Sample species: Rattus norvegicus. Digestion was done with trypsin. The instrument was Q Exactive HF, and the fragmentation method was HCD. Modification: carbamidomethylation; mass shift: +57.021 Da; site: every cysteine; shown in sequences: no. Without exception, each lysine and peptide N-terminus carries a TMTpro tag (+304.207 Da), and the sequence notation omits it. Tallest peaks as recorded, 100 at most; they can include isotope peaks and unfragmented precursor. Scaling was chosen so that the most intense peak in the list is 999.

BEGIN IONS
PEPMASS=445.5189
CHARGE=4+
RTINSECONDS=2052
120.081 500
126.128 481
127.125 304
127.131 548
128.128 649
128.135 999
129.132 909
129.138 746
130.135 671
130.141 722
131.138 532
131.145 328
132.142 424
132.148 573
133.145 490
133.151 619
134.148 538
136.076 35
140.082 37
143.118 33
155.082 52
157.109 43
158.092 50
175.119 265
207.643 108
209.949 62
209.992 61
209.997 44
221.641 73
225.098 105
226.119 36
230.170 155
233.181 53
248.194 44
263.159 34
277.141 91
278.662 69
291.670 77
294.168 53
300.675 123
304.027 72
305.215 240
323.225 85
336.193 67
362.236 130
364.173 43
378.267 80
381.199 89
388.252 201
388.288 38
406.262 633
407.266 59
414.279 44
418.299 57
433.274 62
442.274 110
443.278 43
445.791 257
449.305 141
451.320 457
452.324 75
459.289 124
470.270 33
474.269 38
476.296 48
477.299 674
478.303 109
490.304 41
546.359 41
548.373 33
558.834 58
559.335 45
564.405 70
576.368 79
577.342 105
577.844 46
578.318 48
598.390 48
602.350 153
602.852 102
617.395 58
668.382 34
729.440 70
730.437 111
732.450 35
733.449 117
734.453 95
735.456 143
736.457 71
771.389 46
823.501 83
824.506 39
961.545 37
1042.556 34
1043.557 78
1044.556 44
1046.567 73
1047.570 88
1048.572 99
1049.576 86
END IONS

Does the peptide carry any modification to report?
Modifications to report: none.

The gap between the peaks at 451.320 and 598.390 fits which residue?
The interval measures 147.070 and matches phenylalanine (F), residue mass 147.068.

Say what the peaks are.
451.32: y1+; 598.39: y2+; 823.50: y5+; 490.30: y6++; 558.83: y7++; 602.35: y8++; 406.26: b1+; 477.30: b2+; 576.37: b3+; 459.29: b2-H2O+; 470.27: b6-NH3++; 378.27: a1+; 449.31: a2+; 548.37: a3+; 226.12: internal PGA; 381.20: internal SHR; 120.08: imm F; 305.22: whole tag; 126.13: reporter ion; 127.13: reporter ion; 127.13: reporter ion; 128.13: reporter ion; 128.14: reporter ion; 129.13: reporter ion; 129.14: reporter ion; 130.14: reporter ion; 130.14: reporter ion; 131.14: reporter ion; 131.15: reporter ion; 132.14: reporter ion; 132.15: reporter ion; 133.15: reporter ion; 133.15: reporter ion; 134.15: reporter ion; 407.27: b1+ isotope; 452.32: y1+ isotope; 478.30: b2+ isotope; 559.34: y7++ isotope; 602.85: y8++ isotope; 824.51: y5+ isotope

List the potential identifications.
TAVSHRPGAFK (prob. 99%)

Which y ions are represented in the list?
y1, y2, y5, y6, y7 and y8.

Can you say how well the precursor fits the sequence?
The computed m/z is 445.5185; the error is therefore +0.9 ppm.

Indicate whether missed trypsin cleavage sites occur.
Zero.